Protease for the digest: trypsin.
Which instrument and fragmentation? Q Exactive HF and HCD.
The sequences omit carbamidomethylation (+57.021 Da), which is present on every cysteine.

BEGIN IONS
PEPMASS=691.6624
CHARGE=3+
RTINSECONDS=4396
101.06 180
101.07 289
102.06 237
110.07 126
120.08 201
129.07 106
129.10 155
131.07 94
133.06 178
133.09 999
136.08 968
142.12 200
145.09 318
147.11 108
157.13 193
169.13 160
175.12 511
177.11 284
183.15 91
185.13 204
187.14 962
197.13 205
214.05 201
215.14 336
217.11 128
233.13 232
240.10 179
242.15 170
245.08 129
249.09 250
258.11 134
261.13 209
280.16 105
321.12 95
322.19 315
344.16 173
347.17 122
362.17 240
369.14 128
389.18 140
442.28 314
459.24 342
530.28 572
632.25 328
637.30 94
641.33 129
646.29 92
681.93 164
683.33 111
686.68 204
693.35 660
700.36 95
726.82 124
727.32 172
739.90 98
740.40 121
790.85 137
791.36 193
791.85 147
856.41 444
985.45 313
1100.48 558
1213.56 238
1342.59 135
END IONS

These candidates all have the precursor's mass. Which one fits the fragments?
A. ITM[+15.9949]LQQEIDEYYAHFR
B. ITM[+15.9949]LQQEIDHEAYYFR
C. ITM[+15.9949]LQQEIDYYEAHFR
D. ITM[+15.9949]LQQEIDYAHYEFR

Option: A; peptide: ITM[+15.9949]LQQEIDEYYAHFR.

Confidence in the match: 0.99
Assignments: immonium Q 101.07; immonium E 102.06; immonium H 110.07; immonium F 120.08; immonium Y 136.08; y1 175.12; a2 187.14; b2-H2O 197.13; b2 215.14; int QE-H2O 240.10; int LQ 242.15; int DE 245.08; int TM[+15.9949] 249.09; int QE 258.11; y2 322.19; b3-H2O 344.16; y5^2 347.17; b3 362.17; int M[+15.9949]LQ 389.18; y3 459.24; y4 530.28; y5 693.35; y11-H2O^2 726.82; y11-NH3^2 727.32; y12-H2O^2 790.85; y12-NH3^2 791.36; y6 856.41; y7 985.45; y8 1100.48; y9 1213.56; y10 1342.59